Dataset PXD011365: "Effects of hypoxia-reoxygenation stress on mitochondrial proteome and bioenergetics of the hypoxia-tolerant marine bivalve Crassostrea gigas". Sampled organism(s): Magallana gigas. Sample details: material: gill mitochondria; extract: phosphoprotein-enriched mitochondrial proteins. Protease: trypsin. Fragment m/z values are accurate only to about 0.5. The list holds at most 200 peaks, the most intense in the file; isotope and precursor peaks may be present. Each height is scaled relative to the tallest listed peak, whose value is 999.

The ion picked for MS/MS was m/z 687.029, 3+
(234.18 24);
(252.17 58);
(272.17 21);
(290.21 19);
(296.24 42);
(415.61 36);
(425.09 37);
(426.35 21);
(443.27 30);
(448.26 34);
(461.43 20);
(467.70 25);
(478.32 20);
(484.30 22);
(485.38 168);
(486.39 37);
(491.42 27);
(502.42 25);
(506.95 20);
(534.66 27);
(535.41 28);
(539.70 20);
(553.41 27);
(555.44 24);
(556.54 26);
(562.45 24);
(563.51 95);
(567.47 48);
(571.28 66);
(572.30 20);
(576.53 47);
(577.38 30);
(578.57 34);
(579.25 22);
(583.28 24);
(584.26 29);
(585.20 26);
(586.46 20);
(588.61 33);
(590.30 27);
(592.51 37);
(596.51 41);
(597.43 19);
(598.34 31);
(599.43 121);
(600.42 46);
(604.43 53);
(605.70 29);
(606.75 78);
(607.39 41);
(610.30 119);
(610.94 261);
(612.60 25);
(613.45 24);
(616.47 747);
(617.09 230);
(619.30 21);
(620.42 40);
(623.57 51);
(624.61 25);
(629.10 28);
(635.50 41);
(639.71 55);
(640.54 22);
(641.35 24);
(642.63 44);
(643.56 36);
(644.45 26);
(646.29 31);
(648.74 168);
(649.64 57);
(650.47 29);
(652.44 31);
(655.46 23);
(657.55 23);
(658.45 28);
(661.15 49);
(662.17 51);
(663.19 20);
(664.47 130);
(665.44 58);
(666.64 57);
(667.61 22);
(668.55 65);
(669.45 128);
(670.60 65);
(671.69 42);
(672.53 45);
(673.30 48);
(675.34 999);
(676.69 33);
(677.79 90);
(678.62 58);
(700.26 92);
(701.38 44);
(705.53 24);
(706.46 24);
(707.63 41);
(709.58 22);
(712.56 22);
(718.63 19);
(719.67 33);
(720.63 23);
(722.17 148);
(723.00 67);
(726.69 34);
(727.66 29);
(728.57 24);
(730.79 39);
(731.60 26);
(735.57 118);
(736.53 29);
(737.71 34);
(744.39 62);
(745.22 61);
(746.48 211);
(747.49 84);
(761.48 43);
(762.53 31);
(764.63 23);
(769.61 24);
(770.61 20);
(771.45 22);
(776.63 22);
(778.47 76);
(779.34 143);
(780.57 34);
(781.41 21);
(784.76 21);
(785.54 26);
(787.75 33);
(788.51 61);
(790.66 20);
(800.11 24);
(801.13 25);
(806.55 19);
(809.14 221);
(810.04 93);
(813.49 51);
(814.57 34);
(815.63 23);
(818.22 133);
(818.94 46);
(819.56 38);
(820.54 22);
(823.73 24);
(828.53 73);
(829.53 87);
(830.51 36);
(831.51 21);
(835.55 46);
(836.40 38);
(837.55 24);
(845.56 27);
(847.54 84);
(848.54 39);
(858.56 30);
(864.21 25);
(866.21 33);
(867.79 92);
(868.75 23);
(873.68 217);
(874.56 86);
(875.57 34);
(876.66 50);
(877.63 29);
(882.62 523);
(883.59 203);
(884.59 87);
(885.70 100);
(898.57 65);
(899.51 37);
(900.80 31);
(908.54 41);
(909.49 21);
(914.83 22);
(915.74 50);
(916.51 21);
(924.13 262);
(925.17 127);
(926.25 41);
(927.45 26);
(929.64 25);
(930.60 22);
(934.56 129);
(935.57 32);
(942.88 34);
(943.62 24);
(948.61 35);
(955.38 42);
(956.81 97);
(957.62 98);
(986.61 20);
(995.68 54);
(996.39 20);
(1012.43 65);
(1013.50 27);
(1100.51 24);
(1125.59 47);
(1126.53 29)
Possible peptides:
* SSDPALELAAGLSTFNPQLK | 0.90
Modifications: none
Explained intensity: 14%
Cleavages seen: 9 of 19
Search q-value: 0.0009
Stretches of unproven order: S1-D3, P4-L6, A9-L12, P17-K20
Peak assignments: 290.21 b3+, 485.38 y4+, 486.39 y4+ isotope, 563.51 b12++, 571.28 b6+, 572.30 b6+ isotope, 599.43 y5+, 600.42 y5+ isotope, 700.26 b7+, 701.38 b7+ isotope, 722.17 b15-H2O++, 746.48 y6+, 747.49 y6+ isotope, 813.49 b8+, 814.57 b8+ isotope, 829.53 y7-H2O+, 847.54 y7+, 848.54 y7+ isotope, 885.70 y17++, 934.56 y8+, 935.57 y8+ isotope, 1125.59 b12+, 1126.53 b12+ isotope